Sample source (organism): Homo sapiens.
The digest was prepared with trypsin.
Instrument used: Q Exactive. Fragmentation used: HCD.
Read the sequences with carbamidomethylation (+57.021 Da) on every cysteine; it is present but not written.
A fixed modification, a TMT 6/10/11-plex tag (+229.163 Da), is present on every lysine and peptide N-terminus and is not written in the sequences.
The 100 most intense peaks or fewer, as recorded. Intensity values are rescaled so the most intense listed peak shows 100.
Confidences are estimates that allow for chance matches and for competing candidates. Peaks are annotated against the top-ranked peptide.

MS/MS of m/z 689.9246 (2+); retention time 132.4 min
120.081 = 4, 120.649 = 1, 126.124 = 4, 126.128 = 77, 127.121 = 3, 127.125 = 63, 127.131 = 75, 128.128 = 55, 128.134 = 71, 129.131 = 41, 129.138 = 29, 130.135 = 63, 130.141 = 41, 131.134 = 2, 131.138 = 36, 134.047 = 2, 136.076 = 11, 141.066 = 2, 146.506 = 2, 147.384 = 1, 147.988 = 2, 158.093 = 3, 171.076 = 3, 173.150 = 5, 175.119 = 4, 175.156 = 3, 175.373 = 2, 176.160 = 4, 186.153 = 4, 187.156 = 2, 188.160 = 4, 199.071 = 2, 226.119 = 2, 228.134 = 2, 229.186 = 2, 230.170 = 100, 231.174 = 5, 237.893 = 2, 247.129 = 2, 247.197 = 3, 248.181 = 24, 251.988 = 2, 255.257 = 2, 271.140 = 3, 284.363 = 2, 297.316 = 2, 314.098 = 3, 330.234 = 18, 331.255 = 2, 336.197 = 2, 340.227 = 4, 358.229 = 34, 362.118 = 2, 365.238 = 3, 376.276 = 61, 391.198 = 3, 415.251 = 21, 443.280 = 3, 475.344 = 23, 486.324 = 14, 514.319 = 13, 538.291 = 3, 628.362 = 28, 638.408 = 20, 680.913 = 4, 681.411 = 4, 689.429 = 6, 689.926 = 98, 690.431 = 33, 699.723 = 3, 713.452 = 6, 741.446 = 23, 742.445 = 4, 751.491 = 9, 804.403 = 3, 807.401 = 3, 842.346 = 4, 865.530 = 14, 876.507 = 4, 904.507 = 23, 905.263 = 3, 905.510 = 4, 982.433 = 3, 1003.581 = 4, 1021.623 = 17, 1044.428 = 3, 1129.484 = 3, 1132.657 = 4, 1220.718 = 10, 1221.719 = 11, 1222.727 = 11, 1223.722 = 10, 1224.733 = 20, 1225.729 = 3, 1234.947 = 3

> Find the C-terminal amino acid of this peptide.
Lysine, symbol K.

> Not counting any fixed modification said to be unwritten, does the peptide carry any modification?
No, there is none to report.

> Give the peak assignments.
126.124 tag reporter, 126.128 tag reporter, 127.121 tag reporter, 127.125 tag reporter, 127.131 tag reporter, 128.128 tag reporter, 128.134 tag reporter, 129.131 tag reporter, 129.138 tag reporter, 130.135 tag reporter, 130.141 tag reporter, 131.134 tag reporter, 131.138 tag reporter, 136.076 immonium Y, 228.134 int(NL), 230.170 whole tag, 231.174 whole tag+i, 271.140 int(GVN), 330.234 a1, 358.229 b1, 376.276 y1, 391.198 int(NLY), 415.251 b2, 475.344 y2, 486.324 a3, 514.319 b3, 628.362 b4, 638.408 y3, 681.411 parent-NH3(2+), 689.926 parent(2+), 690.431 parent(2+)+i, 713.452 a5, 741.446 b5, 742.445 b5+i, 751.491 y4, 865.530 y5, 904.507 b6, 905.510 b6+i, 1003.581 b7, 1021.623 y7

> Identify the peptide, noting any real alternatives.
{"QGVNLYVK": 0.99}